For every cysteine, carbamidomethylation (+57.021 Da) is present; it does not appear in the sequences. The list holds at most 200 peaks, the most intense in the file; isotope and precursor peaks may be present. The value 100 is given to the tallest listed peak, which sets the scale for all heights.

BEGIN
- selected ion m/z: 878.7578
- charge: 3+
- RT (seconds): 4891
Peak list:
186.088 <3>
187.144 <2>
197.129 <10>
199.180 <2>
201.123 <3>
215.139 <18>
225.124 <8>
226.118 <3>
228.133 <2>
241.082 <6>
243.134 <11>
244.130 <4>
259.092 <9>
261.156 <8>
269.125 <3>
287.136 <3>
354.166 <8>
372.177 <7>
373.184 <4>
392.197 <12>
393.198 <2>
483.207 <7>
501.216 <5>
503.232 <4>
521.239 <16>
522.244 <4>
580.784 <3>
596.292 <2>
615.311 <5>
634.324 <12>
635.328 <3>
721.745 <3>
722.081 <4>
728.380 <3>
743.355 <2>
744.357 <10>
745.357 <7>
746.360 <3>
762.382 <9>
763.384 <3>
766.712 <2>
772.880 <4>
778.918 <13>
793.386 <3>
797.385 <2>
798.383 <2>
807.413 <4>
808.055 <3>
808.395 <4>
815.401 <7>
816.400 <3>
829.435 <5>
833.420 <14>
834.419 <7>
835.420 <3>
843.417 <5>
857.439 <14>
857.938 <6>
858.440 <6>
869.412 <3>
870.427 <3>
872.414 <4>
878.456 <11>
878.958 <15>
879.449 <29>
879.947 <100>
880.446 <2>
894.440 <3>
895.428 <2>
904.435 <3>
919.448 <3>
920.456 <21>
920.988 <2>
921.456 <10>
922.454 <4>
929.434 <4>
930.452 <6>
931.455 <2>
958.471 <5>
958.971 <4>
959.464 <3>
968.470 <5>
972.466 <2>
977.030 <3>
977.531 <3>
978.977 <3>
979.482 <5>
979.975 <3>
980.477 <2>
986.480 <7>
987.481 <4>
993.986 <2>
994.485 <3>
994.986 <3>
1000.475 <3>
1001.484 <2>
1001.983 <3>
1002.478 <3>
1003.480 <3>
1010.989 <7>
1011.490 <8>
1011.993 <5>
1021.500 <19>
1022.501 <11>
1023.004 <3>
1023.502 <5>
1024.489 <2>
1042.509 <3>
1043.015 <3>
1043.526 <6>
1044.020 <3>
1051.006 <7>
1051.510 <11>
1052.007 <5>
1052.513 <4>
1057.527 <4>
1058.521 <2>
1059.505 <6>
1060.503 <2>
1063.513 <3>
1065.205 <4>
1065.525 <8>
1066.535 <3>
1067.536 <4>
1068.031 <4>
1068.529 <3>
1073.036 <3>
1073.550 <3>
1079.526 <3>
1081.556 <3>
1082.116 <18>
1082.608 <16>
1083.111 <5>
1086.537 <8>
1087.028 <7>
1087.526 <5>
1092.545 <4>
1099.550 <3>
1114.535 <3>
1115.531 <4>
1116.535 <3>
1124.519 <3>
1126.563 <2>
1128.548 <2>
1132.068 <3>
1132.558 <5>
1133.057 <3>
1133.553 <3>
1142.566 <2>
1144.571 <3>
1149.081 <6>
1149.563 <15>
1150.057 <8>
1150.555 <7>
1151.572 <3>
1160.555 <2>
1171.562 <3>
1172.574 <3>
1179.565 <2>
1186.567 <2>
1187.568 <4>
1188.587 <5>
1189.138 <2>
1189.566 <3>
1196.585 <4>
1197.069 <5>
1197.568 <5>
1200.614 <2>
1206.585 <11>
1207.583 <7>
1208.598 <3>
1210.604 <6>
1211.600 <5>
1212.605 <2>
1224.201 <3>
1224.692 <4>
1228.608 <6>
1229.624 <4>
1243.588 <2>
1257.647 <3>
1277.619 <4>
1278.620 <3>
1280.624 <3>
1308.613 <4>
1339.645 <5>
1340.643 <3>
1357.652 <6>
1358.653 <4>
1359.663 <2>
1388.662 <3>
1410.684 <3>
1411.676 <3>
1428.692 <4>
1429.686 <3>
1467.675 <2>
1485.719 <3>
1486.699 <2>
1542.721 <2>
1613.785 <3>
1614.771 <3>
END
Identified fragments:
186.09: AGG internal
201.12: IS internal
215.14: a2
225.12: b2-H2O
241.08: EE-H2O internal
243.13: b2
244.13: y2-NH3
259.09: EE internal
261.16: y2
269.13: SAQ-H2O internal
287.14: SAQ internal
354.17: b3-H2O
372.18: b3
373.18: SER internal
392.20: y3
393.20: y3 13C
483.21: b4-H2O
501.22: b4
503.23: y4-H2O
521.24: y4
522.24: y4 13C
596.29: b5-H2O
634.32: y5
635.33: y5 13C
743.36: b13^2
762.38: y6
763.38: y6 13C
815.40: y7-H2O
816.40: y7-H2O 13C
833.42: y7
834.42: y7 13C
835.42: y7 13C2
894.44: y17-NH3^2
920.46: y8
921.46: y8 13C
922.45: y8 13C2
958.47: y18-H2O^2
958.97: y18-H2O^2 13C
968.47: b8-H2O
986.48: b8
987.48: b8 13C
1010.99: y19^2
1011.49: y19^2 13C
1011.99: y19^2 13C2
1021.50: y9
1022.50: y9 13C
1023.50: y9 13C2
1057.53: b20^2
1067.54: y20^2
1068.03: y20^2 13C
1068.53: y20^2 13C2
1081.56: b9-H2O
1092.55: y10
1149.56: y11
1187.57: b22^2
1188.59: y12-H2O
1189.57: y12-NH3
1196.59: y22^2
1200.61: a10
1206.59: y12
1207.58: y12 13C
1210.60: b10-H2O
1211.60: b10-H2O 13C
1212.61: b10-H2O 13C2
1228.61: b10
1277.62: y13
1278.62: y13 13C
1339.65: b11-H2O
1340.64: b11-H2O 13C
1357.65: b11
1358.65: b11 13C
1359.66: b11 13C2
1388.66: y14-H2O
1410.68: b12-H2O
1411.68: b12-H2O 13C
1428.69: b12
1429.69: b12 13C
1485.72: b13
1542.72: b14
1613.79: b15
Assignment: ELEEISERLEEAGGATSAQIEMNK
P(correct): 0.99
Not ruled out: none in contention
Chemical formula: C108H180N30O44S
Precursor error: +1.0 ppm
Matched intensity: 43%
Bonds covered: 18 of 23
Precursor neutral mass: 2633.252 Da

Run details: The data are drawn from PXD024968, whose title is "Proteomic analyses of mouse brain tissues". Origin (species): Mus musculus. Protease: trypsin. Note that the data were acquired on Q Exactive HF with HCD fragmentation.